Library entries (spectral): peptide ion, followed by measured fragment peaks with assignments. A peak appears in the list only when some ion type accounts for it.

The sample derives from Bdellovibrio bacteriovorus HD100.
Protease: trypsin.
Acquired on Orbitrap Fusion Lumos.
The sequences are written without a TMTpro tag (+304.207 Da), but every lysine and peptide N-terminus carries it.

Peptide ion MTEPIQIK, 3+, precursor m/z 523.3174
183.149/0.101 <int. PI-28>;
211.144/0.039 <int. PI>;
214.155/0.014 <int. IQ-28>;
227.103/0.016 <int. EP>;
242.150/0.017 <int. IQ>;
305.214/0.068 <cleaved tag>;
339.203/0.062 <int. PIQ>;
408.260/0.028 <a1>;
436.254/0.162 <b1>;
451.319/0.621 <y1>;
519.291/0.092 <b2-18>;
537.302/0.144 <b2>;
564.403/0.313 <y2>;
638.349/0.118 <a3>;
648.334/0.064 <b3-18>;
666.344/1.000 <b3>;
675.435/0.131 <y3-17>;
692.461/0.154 <y3>;
763.398/0.079 <b4>;
805.548/0.019 <y4>;
848.487/0.052 <a5>;
876.481/0.088 <b5>;
1004.541/0.017 <b6>
Posterior probability: 99%